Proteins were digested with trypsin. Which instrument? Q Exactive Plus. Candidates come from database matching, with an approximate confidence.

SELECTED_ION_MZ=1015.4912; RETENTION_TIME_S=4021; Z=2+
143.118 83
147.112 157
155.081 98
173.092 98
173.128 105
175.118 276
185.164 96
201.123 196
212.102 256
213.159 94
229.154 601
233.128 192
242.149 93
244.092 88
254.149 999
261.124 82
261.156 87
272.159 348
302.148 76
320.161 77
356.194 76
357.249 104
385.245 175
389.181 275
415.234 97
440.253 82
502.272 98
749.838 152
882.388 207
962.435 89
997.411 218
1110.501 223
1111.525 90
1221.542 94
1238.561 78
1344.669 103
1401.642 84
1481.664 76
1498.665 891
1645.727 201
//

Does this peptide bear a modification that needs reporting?
No, there is none to report.

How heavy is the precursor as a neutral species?
Multiplying (m/z − 1.00728) by 2 gives a neutral mass of 2028.968 Da.

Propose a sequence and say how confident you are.
ATVLFPYQLDQDDTFEK
P(correct): 99%
Alternative assignments: -

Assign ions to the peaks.
147.112 is y1, 155.081 is b2-H2O, 173.092 is b2, 173.128 is int(TV-CO), 185.164 is int(VL-CO), 201.123 is int(TV), 213.159 is int(VL), 233.128 is int(PY-CO), 242.149 is int(QL), 244.092 is int(DQ), 254.149 is b3-H2O, 261.124 is int(PY), 272.159 is b3, 357.249 is a4, 385.245 is b4, 389.181 is int(PYQ), 749.838 is y12++, 882.388 is y7, 997.411 is y8, 1110.501 is y9, 1221.542 is y10-NH3, 1238.561 is y10, 1401.642 is y11, 1481.664 is y12-NH3, 1498.665 is y12, 1645.727 is y13

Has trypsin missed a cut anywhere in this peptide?
No missed sites.